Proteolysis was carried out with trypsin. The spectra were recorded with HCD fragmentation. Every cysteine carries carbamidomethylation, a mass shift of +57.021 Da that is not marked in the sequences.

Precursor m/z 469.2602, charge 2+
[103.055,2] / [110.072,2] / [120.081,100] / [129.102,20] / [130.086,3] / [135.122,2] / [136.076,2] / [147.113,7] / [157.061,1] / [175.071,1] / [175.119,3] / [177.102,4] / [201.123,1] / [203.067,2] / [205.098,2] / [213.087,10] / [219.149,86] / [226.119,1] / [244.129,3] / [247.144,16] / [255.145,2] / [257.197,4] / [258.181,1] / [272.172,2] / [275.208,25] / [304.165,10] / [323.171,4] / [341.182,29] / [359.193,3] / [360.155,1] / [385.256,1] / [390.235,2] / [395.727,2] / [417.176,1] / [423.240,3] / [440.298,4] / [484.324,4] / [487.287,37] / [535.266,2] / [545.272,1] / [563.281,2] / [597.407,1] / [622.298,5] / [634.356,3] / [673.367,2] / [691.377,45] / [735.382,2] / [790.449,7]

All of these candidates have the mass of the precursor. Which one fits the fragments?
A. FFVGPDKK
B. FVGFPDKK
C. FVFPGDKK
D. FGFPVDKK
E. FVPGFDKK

Candidate B.

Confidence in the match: 99%
Interpreted peaks: 120.081 [imm(F)]; 129.102 [y(1)-H2O]; 130.086 [y(1)-NH3]; 147.113 [y(1)]; 177.102 [internal GF-CO]; 205.098 [internal GF]; 213.087 [internal PD]; 219.149 [a(2)]; 244.129 [internal DK]; 247.144 [b(2)]; 257.197 [y(2)-H2O]; 258.181 [y(2)-NH3]; 275.208 [y(2)]; 304.165 [b(3)]; 341.182 [internal PDK]; 360.155 [internal FPD]; 390.235 [y(3)]; 395.727 [y(7)²⁺]; 417.176 [internal GFPD]; 487.287 [y(4)]; 634.356 [y(5)]; 673.367 [y(6)-H2O]; 691.377 [y(6)]; 790.449 [y(7)]